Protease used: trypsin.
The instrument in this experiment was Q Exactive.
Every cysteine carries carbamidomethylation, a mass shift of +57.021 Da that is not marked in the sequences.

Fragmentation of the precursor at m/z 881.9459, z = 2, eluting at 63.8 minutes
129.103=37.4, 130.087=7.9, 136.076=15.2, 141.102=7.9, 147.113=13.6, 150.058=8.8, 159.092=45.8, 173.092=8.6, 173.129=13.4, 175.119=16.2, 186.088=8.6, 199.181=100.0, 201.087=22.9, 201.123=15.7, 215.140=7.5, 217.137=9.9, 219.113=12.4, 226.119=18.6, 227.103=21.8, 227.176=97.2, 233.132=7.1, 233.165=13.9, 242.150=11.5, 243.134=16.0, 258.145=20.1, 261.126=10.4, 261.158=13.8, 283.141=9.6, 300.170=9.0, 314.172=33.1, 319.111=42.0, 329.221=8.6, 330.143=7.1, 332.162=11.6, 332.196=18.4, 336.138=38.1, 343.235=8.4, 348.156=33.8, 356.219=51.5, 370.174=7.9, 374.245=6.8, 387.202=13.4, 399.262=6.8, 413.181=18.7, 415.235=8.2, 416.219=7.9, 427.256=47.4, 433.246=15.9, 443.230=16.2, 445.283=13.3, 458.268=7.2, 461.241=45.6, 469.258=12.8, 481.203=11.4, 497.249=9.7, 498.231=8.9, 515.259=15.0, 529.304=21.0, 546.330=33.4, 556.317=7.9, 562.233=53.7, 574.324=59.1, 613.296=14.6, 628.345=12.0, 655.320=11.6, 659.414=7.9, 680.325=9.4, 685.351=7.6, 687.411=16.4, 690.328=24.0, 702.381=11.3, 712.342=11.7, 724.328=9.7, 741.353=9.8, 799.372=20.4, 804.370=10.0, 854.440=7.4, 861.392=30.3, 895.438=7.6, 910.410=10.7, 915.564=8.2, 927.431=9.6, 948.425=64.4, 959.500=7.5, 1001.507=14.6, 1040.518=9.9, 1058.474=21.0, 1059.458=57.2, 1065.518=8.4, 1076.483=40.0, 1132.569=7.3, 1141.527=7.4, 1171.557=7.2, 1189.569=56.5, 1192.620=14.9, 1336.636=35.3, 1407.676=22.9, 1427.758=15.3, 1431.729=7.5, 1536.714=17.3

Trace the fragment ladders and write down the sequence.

Precursor m/z = 881.9459, charge = 2+, neutral mass = 1761.877 Da.

y ladder, starting at 19.018 for water plus a proton, read from the C-terminus:
y1 150.058: +131.040 = M
y2 336.138: +186.080 = W
y4 562.233: +226.095 = possibly E + P
y5 690.328: +128.095 = K
y6 804.370: +114.042 = N
y7 861.392: +57.022 = G
y8 948.425: +87.033 = S
y9 1076.483: +128.058 = Q
y10 1189.569: +113.086 = L/I
y11 1336.636: +147.067 = F
y12 1407.676: +71.040 = A
y13 1536.714: +129.038 = E
Step from the last y ion to MH+: 226.17 = possibly L/I + L/I

From the N-terminus, the b series, with one proton (1.007) as its origin:
b2 227.176: +226.169 = possibly L/I + L/I
b3 356.219: +129.043 = E
b4 427.256: +71.037 = A
b5 574.324: +147.068 = F
b6 687.411: +113.087 = L/I
b(n) 1427.758: +740.347 = a stretch that the mass alone does not identify
Interval from the last b ion to the full peptide (MH+ less H2O): 317.12 = possibly M + W

From these steps alone: [226.169]EAFLQSGNK[226.095]WM. L = Leu or Ile.

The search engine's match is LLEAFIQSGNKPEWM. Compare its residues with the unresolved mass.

- LL: calculated 226.168, observed 226.169
- PE: calculated 226.095, observed 226.095
Total: 1761.876 Da calculated, 1761.877 Da from the precursor.

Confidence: confident
Peaks accounted for: 150.058 = y1; 159.092 = Imm-W; 173.092 = int. EA-CO; 199.181 = a2; 201.087 = int. EA; 215.140 = int. LE-CO; 219.113 = int. AF; 227.103 = int. PE; 227.176 = b2; 233.165 = int. FI-CO; 242.150 = int. IQ; 243.134 = int. LE; 261.158 = int. FI; 300.170 = int. GNK; 314.172 = int. LEA; 330.143 = int. EAF-H2O; 332.196 = int. AFI; 336.138 = y2; 348.156 = int. EAF; 356.219 = b3; 387.202 = int. SGNK; 399.262 = a4; 413.181 = int. PEW; 427.256 = b4; 461.241 = int. LEAF; 546.330 = a5; 556.317 = b5-H2O; 562.233 = y4; 574.324 = b5; 659.414 = a6; 687.411 = b6; 690.328 = y5; 804.370 = y6; 861.392 = y7; 948.425 = y8; 1058.474 = y9-H2O; 1059.458 = y9-NH3; 1076.483 = y9; 1171.557 = y10-H2O; 1189.569 = y10; 1336.636 = y11; 1407.676 = y12; 1427.758 = b13; 1536.714 = y13